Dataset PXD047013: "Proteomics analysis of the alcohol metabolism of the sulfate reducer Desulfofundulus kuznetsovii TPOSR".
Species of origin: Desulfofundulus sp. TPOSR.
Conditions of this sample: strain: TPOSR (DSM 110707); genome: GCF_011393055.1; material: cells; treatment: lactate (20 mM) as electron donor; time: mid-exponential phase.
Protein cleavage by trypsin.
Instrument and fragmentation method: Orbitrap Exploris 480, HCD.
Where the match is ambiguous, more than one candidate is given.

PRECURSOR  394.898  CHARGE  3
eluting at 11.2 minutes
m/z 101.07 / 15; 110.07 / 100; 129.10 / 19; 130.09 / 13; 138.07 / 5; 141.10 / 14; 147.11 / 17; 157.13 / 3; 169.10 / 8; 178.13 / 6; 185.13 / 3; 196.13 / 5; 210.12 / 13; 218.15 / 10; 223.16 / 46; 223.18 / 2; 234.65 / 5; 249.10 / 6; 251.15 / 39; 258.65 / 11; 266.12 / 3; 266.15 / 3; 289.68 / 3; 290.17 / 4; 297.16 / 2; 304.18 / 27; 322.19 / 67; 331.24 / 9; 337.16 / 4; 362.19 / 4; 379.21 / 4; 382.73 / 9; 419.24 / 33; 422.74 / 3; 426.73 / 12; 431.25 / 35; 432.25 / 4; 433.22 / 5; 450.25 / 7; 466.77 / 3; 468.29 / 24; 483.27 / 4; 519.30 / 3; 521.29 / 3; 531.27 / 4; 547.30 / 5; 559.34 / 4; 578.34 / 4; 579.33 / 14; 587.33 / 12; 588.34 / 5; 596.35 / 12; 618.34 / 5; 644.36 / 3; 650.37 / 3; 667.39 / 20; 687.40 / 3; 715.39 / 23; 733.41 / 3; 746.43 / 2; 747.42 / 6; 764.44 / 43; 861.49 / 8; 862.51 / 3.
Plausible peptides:
1) HIAPPAQHLAK | 99%
Modifications: none
Chemical formula: C54H87N17O13
Matched intensity: 91%
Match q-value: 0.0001
From protein: 2Fe-2S iron-sulfur cluster binding domain-containing protein (SAMN02745219_03088, A0A1M6L940)
Position in protein: 181-191
Neutral mass: 1181.672 Da
Order not fixed by the main ion series: H1-I2
Fragment annotation: y1 at 147.11; y2 at 218.15; y3 at 331.24; y4 at 468.29; y4^2 at 234.65; y5 at 596.35; y6 at 667.39; y7 at 764.44; y7^2 at 382.73; y8 at 861.49; y8^2 at 431.25; y9^2 at 466.77; b2 at 251.15; b3 at 322.19; b4 at 419.24; b4^2 at 210.12; b5^2 at 258.65; b6 at 587.33; b7 at 715.39; b8^2 at 426.73; b9^2 at 483.27; y1-18 at 129.10; y1-17 at 130.09; y5-17 at 579.33; y6-17 at 650.37; y7-17 at 747.42; y8-17^2 at 422.74; b3-18 at 304.18; a2 at 223.16; a6 at 559.34; a7 at 687.40; int. AP-28 at 141.10; int. IA-28 at 157.13; int. AP at 169.10; int. IA at 185.13; int. QH at 266.12; int. PAQ at 297.16; int. AQH at 337.16; int. QHL at 379.21; int. AQHL at 450.25; int. PPAQH at 531.27; int. PAQHL at 547.30; int. PAQHLA at 618.34; int. PPAQHL at 644.36; imm Q at 101.07; imm H at 110.07